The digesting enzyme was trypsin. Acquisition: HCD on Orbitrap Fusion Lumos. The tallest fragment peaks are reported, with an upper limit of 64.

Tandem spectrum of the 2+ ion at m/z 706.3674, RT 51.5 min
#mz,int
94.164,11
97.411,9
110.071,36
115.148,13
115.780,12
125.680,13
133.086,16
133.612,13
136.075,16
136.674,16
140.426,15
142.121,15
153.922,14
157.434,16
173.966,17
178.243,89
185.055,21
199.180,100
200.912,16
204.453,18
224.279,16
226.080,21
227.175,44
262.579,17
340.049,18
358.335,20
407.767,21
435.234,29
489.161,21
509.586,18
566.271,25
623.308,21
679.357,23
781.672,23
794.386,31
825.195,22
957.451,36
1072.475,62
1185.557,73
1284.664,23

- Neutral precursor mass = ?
  Computed: 1410.720 Da. Method: (m/z − 1.00728) × 2.

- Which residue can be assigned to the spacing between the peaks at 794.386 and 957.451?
  The gap equals 163.065 and corresponds to tyrosine (Y), which has a residue mass of 163.063.

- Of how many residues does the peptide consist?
  Peptide length = 11 residues.

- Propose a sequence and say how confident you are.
  LLLDYDLMPYR
Confidence: high
Runners-up: n/a

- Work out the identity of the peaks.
  199.180 → a2
1185.557 → y9
1072.475 → y8
227.175 → b2
957.451 → y7
794.386 → y6
435.234 → y3
566.271 → y4
679.357 → y5
136.075 → imm. Y